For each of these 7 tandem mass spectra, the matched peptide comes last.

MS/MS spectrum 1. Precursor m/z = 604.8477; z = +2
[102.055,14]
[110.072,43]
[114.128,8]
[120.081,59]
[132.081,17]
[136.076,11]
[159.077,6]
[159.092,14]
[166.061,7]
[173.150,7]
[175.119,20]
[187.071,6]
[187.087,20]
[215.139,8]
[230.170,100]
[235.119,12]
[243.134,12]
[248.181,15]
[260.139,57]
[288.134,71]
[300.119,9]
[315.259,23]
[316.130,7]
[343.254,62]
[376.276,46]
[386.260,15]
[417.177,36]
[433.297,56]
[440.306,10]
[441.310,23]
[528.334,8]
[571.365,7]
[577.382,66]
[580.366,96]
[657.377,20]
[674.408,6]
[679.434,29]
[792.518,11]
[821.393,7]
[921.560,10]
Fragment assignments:
mz,ion
102.055,imm. E
120.081,imm. F
159.092,imm. W
215.139,internal EL-CO
230.170,tag ion
243.134,internal EL
260.139,a2
288.134,b2
316.130,internal WE
376.276,y1
417.177,b3
433.297,y2
580.366,y3
679.434,y4
792.518,y5
921.560,y6
Shortlist:
* TWELVFGK[+229.1629] (high)
Calculated mass: 1207.6804 Da; Share of listed intensity explained: 59%; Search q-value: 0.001; Protein: DUF4393 domain-containing protein (CNH36_01565, A0A0U1MZJ5)

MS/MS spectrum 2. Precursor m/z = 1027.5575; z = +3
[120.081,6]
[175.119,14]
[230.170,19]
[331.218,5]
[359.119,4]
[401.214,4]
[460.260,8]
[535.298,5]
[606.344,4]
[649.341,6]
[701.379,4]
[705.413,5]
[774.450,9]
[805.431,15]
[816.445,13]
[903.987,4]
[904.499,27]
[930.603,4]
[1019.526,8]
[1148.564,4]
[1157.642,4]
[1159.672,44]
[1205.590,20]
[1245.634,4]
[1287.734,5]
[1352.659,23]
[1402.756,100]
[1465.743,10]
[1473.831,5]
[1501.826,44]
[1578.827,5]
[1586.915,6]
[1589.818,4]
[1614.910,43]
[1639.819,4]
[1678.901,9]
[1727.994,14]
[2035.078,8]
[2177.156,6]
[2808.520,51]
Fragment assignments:
mz,ion
120.081,imm. F
175.119,y1
230.170,tag ion
331.218,b1
359.119,internal DQD
460.260,b2
535.298,y5
649.341,y6
805.431,y8
904.499,y9
930.603,b4
1019.526,y10
1148.564,y11
1159.672,b6
1205.590,y12
1245.634,y21-NH3²⁺
1287.734,b7
1352.659,y13
1402.756,b8
1465.743,y14
1473.831,a9
1501.826,b9
1578.827,y15
1586.915,a10
1614.910,b10
1727.994,b11
Shortlist:
* [+229.1629]-TELK[+229.1629]NDQDVLIFGEDVGVNGGVFR selected as M+1 (high)
Calculated mass: 3078.6392 Da; Share of listed intensity explained: 78%; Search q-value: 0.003

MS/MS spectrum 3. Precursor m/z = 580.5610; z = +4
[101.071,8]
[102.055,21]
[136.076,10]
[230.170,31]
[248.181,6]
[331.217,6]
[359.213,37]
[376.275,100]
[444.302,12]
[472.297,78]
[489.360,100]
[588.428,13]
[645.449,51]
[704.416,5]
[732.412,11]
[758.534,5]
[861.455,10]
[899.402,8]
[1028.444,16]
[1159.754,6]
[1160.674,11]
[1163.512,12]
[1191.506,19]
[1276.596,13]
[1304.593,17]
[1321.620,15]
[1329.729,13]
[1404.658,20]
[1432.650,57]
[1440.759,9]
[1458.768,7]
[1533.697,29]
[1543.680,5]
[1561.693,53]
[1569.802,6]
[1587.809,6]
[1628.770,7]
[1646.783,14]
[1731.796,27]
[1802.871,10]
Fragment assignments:
mz,ion
101.071,imm. Q
102.055,imm. E
136.076,imm. Y
230.170,tag ion
331.217,a1
359.213,b1
376.275,y1
444.302,a2
472.297,b2
489.360,y2
588.428,y3
645.449,y4
704.416,a4
732.412,b4
758.534,y5
861.455,b5
1028.444,b6
1163.512,a7
1191.506,b7
1276.596,a8
1304.593,b8
1404.658,a9
1432.650,b9
1440.759,y10-H2O
1458.768,y10
1533.697,a10
1543.680,b10-H2O
1561.693,b10
1569.802,y11-H2O
1587.809,y11
1731.796,b12
Shortlist:
* [+229.1629]-EIPYEEYLQEIGVLK[+229.1629], carrying a calcium ion in place of two protons (+37.947 Da) at an undetermined site (fairly high)

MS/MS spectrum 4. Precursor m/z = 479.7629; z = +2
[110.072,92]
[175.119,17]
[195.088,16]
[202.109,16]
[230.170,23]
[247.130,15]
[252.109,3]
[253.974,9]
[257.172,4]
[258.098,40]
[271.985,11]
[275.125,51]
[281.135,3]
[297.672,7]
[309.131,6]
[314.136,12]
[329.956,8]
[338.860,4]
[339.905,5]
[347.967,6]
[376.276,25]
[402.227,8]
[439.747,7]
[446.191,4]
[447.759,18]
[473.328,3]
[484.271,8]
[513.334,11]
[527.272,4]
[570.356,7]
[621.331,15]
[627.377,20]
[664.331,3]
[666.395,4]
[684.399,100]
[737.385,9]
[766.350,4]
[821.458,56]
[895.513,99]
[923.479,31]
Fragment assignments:
mz,ion
110.072,imm. H
195.088,b4²⁺
230.170,tag ion
247.130,a2
252.109,internal HGG
275.125,b2
309.131,internal HGGG
314.136,b3-H2O
376.276,y1
446.191,b5
513.334,y2
570.356,y3
627.377,y4
684.399,y5
821.458,y6
Shortlist:
* HHGGGHK[+229.1629] (high)
Calculated mass: 957.5096 Da; Share of listed intensity explained: 56%; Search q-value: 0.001; Protein: Large ribosomal subunit protein uL2 (rplB, P60431)

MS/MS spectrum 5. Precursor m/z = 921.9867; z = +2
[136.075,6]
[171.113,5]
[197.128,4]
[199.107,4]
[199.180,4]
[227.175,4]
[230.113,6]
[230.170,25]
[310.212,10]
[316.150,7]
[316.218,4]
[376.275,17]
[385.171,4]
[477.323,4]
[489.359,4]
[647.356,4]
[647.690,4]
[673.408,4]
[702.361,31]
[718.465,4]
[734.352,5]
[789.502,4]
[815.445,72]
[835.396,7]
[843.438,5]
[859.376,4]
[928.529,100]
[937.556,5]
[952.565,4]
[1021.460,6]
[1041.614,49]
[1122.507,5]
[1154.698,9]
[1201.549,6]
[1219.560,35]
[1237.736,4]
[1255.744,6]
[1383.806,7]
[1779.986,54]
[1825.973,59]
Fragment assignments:
mz,ion
136.075,imm. Y
230.170,tag ion
316.150,b3
376.275,y1
489.359,y2
718.465,y4
789.502,y5
952.565,y6
Shortlist:
* TDVLFDEAYATQIK[+229.1629] (fairly high)
Calculated mass: 1841.9614 Da; Share of listed intensity explained: 12%; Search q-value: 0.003

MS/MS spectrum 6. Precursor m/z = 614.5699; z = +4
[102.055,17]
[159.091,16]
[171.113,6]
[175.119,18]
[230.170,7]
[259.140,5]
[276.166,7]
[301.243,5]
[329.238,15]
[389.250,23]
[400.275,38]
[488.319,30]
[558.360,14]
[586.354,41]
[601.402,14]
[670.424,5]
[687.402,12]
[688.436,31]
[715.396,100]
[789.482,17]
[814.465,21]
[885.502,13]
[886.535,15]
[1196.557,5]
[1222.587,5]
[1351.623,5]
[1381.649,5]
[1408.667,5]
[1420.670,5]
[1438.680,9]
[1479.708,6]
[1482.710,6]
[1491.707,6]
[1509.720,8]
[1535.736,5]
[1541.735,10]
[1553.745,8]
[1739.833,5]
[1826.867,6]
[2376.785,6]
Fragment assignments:
mz,ion
102.055,imm. E
159.091,imm. W
171.113,internal VA
175.119,y1
230.170,tag ion
259.140,y2-NH3
276.166,y2
301.243,a1
329.238,b1
389.250,y3
400.275,b2
488.319,y4
558.360,a3
586.354,b3
601.402,y5
670.424,y6-H2O
687.402,a4
688.436,y6
715.396,b4
789.482,y7
814.465,b5
885.502,b6
886.535,y8
1381.649,b10
1553.745,y14-NH3
Shortlist:
* [+229.1629]-VAWEVALESESTPTSLVLTR + a calcium ion in place of two protons (+37.947 Da) (site open) (fairly high)
Protein: Transketolase (tkt, P66962)

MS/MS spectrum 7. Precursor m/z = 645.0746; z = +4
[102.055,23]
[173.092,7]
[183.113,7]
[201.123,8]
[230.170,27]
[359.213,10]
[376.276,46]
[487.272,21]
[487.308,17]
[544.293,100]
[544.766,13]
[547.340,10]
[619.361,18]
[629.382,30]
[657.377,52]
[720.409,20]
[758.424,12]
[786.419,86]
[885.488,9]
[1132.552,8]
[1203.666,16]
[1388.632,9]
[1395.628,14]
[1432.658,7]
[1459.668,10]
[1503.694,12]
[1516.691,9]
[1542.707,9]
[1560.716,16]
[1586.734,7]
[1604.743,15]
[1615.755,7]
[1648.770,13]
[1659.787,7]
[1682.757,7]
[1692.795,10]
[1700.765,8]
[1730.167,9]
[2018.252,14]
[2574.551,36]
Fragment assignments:
mz,ion
102.055,imm. E
173.092,internal TA
183.113,internal VT-H2O
201.123,internal VT
230.170,tag ion
359.213,b1
376.276,y1
487.272,b2
487.308,y2-H2O
544.293,b3
619.361,y3
629.382,a4
657.377,b4
720.409,y4
758.424,a5
786.419,b5
885.488,b6
1395.628,b11
1432.658,y10-NH3
1503.694,y11-NH3
1542.707,b12
1692.795,y13
Shortlist:
* [+229.1629]-EQGIEVTAANDFTTITNEK[+229.1629] and a calcium ion in place of two protons (+37.947 Da), position not fixed by the fragments (fairly high)
Protein: Arginine--tRNA ligase (argS, Q932F6)

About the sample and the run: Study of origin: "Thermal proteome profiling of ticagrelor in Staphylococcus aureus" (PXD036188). Organism of origin: Staphylococcus aureus. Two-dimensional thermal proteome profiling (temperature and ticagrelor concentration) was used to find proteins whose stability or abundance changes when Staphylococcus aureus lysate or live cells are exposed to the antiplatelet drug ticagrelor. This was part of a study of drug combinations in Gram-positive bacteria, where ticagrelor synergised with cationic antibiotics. Cells or lysate treated with ticagrelor doses, heated across a temperature range; soluble protein collected, processed by modified SP3, trypsin-digested, TMT-labelled, analysed by shotgun LC-MS/MS on a Q Exactive Orbitrap. The digestion used trypsin. Instrument = Q Exactive.